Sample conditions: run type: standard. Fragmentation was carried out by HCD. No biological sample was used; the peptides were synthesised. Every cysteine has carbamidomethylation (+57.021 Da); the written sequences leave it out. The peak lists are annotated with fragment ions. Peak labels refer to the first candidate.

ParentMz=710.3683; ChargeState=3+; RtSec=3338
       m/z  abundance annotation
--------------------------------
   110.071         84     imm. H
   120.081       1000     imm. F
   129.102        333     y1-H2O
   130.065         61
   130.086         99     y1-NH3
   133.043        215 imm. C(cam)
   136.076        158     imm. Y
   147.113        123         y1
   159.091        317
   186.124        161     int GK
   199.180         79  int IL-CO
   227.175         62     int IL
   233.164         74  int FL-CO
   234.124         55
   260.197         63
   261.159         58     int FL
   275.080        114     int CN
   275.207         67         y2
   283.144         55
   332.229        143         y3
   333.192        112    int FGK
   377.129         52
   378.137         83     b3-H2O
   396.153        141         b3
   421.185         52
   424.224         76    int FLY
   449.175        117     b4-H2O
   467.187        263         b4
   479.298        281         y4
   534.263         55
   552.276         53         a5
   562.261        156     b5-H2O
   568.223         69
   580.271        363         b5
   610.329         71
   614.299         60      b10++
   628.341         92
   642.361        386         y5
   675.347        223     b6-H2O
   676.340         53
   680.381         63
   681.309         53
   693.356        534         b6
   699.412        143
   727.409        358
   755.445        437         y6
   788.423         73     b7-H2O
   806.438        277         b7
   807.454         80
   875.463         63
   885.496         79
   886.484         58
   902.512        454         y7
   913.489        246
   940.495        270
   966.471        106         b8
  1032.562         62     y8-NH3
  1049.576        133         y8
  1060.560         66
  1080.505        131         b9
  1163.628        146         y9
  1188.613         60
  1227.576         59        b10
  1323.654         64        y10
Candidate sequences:
- EEHAILLCNFFLYFGKK: 0.99
Formula: C102H149N23O25S | Theoretical neutral mass: 2128.0816 Da | Explained intensity: 75% | Bond coverage: 14 of 16 | Precursor neutral mass: 2128.083 Da | Stretches of unproven order: E1-H3